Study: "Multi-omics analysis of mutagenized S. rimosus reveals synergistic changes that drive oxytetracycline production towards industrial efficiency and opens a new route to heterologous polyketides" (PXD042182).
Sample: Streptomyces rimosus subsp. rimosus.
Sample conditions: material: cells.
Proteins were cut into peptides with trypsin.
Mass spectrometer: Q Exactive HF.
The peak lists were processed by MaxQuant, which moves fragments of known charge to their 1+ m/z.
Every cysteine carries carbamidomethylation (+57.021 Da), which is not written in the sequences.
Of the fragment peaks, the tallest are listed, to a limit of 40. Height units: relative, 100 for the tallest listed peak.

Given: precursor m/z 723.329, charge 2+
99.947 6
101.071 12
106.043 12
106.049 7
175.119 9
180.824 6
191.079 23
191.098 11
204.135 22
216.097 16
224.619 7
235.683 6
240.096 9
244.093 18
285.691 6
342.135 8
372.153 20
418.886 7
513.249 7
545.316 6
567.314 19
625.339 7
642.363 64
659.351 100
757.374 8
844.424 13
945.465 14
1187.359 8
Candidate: NEQETSDPNQVGK, probability 0.99
Formula: C57H92N18O26 | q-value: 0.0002 | Species: Streptomyces rimosus | Order not fixed by the main ion series: N1-E2, P8-V11, G12-K13
Peaks accounted for:
101.071,Imm-Q
204.135,y(2)
216.097,a(2)
244.093,b(2)
372.153,b(3)
625.339,y(6)-17
642.363,y(6)
757.374,y(7)
844.424,y(8)
945.465,y(9)